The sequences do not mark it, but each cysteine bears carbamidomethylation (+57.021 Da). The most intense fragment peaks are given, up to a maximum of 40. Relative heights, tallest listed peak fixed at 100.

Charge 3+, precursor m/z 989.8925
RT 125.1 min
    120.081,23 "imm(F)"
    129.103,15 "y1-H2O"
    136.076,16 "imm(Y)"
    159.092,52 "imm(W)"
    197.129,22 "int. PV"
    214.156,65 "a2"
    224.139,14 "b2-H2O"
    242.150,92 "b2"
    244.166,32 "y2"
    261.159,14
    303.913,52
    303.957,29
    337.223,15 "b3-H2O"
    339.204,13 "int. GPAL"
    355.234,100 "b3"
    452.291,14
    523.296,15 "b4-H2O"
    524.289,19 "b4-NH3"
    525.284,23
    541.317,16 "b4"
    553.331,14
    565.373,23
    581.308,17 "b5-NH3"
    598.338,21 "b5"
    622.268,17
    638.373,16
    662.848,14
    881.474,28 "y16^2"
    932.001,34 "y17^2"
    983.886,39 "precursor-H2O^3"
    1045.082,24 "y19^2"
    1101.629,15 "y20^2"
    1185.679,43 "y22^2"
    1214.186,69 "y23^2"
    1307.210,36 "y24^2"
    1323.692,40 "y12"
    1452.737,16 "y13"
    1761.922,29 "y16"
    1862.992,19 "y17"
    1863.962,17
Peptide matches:
  QLLWGPALLITPVLEPGKTEVTGYFPK (prob. 90%)
PTMs: none | Elemental formula: C143H223N31O37 | Mass error: +1.2 ppm | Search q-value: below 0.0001 | Source protein: Lysosomal alpha-glucosidase (Gaa, P70699) | Precursor neutral mass: 2966.656 Da | Order taken from the database: Q1-L2, P6-A7, P12-L14, P16-F25, P26-K27

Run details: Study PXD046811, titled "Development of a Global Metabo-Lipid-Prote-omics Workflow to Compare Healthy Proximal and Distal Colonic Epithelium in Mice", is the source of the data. Sample origin: Mus musculus. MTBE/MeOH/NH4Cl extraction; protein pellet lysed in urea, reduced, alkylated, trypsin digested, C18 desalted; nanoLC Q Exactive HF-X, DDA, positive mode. Sample details: genotype: wild type; health: healthy. Digestion of the proteins employed trypsin. Acquisition details: instrument Q Exactive HF-X, fragmentation HCD.